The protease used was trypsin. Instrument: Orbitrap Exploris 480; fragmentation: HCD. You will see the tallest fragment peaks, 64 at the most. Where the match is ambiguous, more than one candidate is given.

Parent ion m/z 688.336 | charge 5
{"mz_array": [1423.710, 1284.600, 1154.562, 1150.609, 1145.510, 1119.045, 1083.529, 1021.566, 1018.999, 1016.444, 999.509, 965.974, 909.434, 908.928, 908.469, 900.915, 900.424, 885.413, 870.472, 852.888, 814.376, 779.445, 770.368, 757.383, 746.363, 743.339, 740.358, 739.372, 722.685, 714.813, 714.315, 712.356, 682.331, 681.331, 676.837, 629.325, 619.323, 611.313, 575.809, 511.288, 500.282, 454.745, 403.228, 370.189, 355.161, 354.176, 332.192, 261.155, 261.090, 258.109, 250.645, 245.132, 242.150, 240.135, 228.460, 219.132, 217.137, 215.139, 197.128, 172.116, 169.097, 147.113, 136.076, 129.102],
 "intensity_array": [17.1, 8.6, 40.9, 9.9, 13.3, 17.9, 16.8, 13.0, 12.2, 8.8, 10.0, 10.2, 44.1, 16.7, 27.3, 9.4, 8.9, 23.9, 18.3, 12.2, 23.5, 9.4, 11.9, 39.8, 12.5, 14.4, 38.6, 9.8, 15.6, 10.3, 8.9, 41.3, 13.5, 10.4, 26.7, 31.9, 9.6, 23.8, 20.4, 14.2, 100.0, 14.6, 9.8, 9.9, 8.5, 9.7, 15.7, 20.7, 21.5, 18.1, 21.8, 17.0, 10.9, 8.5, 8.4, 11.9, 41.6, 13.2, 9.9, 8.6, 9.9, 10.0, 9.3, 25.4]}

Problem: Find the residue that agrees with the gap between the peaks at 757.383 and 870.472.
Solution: Between the peaks lies a gap of 113.089, matching leucine or isoleucine (L/I), for which the residue mass is 113.084.

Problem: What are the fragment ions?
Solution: {"y_1 +K": 147.113, "y_2 +N": 261.155, "y_3 +A": 332.192, "y_4 +A": 403.228, "y_5 +P": 500.282, "y_5^2+": 250.645, "y_6 +E": 629.325, "y_7 +Q": 757.383, "y_8 +I": 870.472, "y_9 +E": 999.509, "b_2 +IT": 215.139, "b_7": 779.445, "b_8^2+ +E": 454.745, "b_9 +I": 1021.566, "b_9^2+": 511.288, "b_10 +E": 1150.609, "b_10^2+": 575.809, "b_11^2+ +S": 619.323, "b_12^2+ +D": 676.837, "b_13 +A": 1423.710, "b_13^2+": 712.356, "b_18^2+": 1018.999, "b_19^2+ +E": 1083.529, "b_19^3+": 722.685, "b_20^2+ +A": 1119.045, "b_20^3+": 746.363, "b_21^2+ +A": 1154.562, "b_23^2+ +ME": 1284.600, "y_1-H2O": 129.102, "y_6-H2O": 611.313, "y_7-H2O": 739.372, "y_7-NH3": 740.358, "y_7-H2O^2+": 370.189, "b_2-H2O": 197.128, "internal-AP": 169.097, "internal-PAA": 240.135, "internal-IQ": 242.150, "internal-EQ": 258.109, "internal-ME": 261.090, "internal-PAAN": 354.176, "internal-QEP": 355.161, "internal-PMKEQE": 743.339}

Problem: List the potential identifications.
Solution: ITHKGEIEIESDAPMKEQEAAMEIQEPAANK
Confidence: high

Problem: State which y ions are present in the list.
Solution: y1, y2, y3, y4, y5, y6, y7, y8 and y9.

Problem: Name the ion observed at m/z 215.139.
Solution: It is b_2 at m/z 215.139: the first 2 residues (IT), charge 1+.

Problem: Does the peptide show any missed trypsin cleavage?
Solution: The number of missed sites is 2: after K4 and K16.